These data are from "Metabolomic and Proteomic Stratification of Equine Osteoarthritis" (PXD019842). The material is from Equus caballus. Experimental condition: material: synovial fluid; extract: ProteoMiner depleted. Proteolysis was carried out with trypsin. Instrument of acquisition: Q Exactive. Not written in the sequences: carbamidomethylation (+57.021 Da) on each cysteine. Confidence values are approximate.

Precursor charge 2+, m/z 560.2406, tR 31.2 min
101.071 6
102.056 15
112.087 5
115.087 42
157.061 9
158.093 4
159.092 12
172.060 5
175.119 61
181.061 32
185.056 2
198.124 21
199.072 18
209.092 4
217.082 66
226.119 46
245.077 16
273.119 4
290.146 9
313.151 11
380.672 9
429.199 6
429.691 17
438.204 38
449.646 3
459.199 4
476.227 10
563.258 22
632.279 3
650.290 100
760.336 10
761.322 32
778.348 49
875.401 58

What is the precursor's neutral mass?
In daltons, 1118.467, from (m/z − 1.00728) × 2.

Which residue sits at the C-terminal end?
Arginine [R].

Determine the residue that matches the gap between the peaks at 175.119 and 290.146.
With a residue mass of 115.027, aspartate (D) matches the gap of 115.027.

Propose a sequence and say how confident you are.
DEPQSSWDR
Reliability: very strong, 99%
Other possibilities: -

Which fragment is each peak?
175.119 is y1 +R, 290.146 is y2 +D, 476.227 is y3 +W, 563.258 is y4 +S, 650.290 is y5 +S, 778.348 is y6 +Q, 875.401 is y7 +P, 438.204 is y7²⁺, 245.077 is b2 +DE, 158.093 is y1-NH3, 273.119 is y2-NH3, 459.199 is y3-NH3, 632.279 is y5-H2O, 760.336 is y6-H2O, 761.322 is y6-NH3, 380.672 is y6-H2O²⁺, 429.199 is y7-H2O²⁺, 429.691 is y7-NH3²⁺, 217.082 is a2, 198.124 is internal PQ-CO, 226.119 is internal PQ, 313.151 is internal PQS, 101.071 is imm(Q), 102.056 is imm(E), 112.087 is imm(R-NH3), 159.092 is imm(W)

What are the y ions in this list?
y1, y2, y3, y4, y5, y6 and y7.

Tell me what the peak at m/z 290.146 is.
That's y2 at m/z 290.146, in other words the last 2 residues (DR), charge 1+.